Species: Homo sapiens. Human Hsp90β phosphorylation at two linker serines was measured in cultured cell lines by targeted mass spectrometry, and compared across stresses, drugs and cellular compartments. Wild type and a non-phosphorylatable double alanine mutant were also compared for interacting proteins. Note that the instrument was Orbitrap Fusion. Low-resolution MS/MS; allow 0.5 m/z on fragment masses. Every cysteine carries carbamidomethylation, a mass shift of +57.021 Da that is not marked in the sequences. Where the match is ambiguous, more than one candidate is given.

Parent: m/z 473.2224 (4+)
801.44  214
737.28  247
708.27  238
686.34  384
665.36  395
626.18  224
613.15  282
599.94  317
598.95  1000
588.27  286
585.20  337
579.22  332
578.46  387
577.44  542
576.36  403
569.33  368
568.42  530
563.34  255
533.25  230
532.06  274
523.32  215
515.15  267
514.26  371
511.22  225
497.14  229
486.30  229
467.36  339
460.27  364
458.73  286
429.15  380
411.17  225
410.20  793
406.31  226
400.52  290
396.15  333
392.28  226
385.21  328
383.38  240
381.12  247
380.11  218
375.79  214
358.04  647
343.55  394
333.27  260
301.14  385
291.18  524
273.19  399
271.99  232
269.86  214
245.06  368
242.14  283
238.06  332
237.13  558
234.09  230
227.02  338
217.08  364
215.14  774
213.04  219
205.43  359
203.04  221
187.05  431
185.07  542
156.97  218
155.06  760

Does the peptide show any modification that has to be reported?
Yes. Modification list: a heavy SILAC label on K14, a heavy SILAC label on K16 and a heavy SILAC label on K17.

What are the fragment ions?
155.06: y1, 291.18: y2, 406.31: y3, 686.34: y6, 801.44: y7, 458.73: y8²⁺, 523.32: y9²⁺, 588.27: y10²⁺, 358.04: b3, 514.26: b5, 273.19: y2-H2O, 708.27: y13-H2O²⁺, 215.14: a2

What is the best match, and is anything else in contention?
IEDVGSDEEDDSGK(+8.01)DK(+8.01)K(+8.01), secure, 99%

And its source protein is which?
Heat shock protein HSP 90-beta (HSP90AB1, P08238), residues 250 to 266; the same sequence is also encoded elsewhere (other genes: 1).

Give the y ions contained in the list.
y1, y2, y3, y6, y7, y8, y9 and y10.

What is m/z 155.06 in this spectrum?
The peak at m/z 155.06 belongs to y1, i.e. the last residue (K), charge 1+.